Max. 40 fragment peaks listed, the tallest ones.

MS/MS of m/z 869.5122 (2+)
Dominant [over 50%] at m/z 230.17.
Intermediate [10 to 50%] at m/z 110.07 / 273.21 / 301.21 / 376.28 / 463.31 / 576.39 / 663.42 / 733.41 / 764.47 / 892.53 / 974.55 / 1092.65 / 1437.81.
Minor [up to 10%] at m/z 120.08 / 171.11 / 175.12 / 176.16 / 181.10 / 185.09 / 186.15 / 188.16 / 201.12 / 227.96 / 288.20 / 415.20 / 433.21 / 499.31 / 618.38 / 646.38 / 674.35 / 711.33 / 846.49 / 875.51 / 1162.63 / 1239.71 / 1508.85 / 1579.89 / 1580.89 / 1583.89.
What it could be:
- (+229.16)-APTFSLQTSLSK(+229.16) | 99%
Modifications: a TMT 6/10/11-plex tag on the N-terminus and a TMT 6/10/11-plex tag on K12
Elemental formula: C73[13C]8H134N16[15N]2O23
Error: +1.2 ppm
Share of listed intensity explained: 79%
Cleavages seen: 10 of 11
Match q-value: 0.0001
Species: Drosophila melanogaster
Precursor neutral mass: 1737.010 Da
Residues the ladder does not order: P2-T3
Marked peaks: y1 +K(+229.16) at 376.28 | y2 +S at 463.31 | y3 +L at 576.39 | y4 +S at 663.42 | y5 +T at 764.47 | y6 +Q at 892.53 | y8 +SL at 1092.65 | y9 +F at 1239.71 | y11 +PT at 1437.81 | b1 +(+229.16)-A at 301.21 | b3 +PT at 499.31 | b4 +F at 646.38 | b5 +S at 733.41 | b6 +L at 846.49 | b7 +Q at 974.55 | b9 +TS at 1162.63 | y6-NH3 at 875.51 | a1 at 273.21 | a4 at 618.38 | int(SL) at 201.12 | int(PTFS) at 433.21 | int(PTFSLQ) at 674.35 | F immonium at 120.08 | cleaved tag at 230.17

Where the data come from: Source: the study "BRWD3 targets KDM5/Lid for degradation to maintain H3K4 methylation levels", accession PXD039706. Sample species: Drosophila melanogaster. Recorded for this sample: material: embryos; time: 18-24 h after egg laying; extract: anti-HA immunoprecipitation; mixed conditions: BRWD3-HA IP and Oregon-R control IP, 3 replicates each. The digesting enzyme was trypsin. Which instrument and fragmentation? Orbitrap Fusion and HCD.